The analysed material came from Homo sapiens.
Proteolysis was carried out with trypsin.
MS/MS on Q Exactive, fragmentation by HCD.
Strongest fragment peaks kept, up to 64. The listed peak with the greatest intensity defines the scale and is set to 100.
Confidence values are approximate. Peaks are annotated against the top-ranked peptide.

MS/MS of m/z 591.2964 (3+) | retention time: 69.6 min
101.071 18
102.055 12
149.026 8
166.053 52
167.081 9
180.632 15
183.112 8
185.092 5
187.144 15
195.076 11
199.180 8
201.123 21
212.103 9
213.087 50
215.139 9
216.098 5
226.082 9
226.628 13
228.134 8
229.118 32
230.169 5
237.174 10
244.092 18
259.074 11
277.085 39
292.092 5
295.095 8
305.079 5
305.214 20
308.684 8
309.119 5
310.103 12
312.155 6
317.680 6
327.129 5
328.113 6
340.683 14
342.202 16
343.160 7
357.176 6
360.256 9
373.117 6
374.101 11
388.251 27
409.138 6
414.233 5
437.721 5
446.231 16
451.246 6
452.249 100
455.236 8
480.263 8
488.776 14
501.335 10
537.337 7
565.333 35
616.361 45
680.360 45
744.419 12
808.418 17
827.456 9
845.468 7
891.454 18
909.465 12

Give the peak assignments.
{"101.071": "imm(Q)", "102.055": "imm(E)", "166.053": "y1", "277.085": "y2-H2O", "295.095": "y2", "305.214": "whole tag", "342.202": "LLD internal", "343.160": "DLN internal", "357.176": "LDQ internal", "409.138": "y3", "452.249": "b1", "501.335": "b2-CH4SO", "537.337": "a2", "565.333": "b2", "616.361": "b3-CH4SO", "680.360": "b3", "744.419": "b4-CH4SO", "808.418": "b4", "845.468": "b5-CH4SO", "891.454": "b5-H2O", "909.465": "b5"}

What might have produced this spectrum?
1) (+304.21)-M(+15.99)LDQTLLDLNEM(+15.99)	0.99

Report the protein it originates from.
Isoform 2 of Tropomyosin alpha-3 chain (TPM3, P06753-2), residues 237 to 248.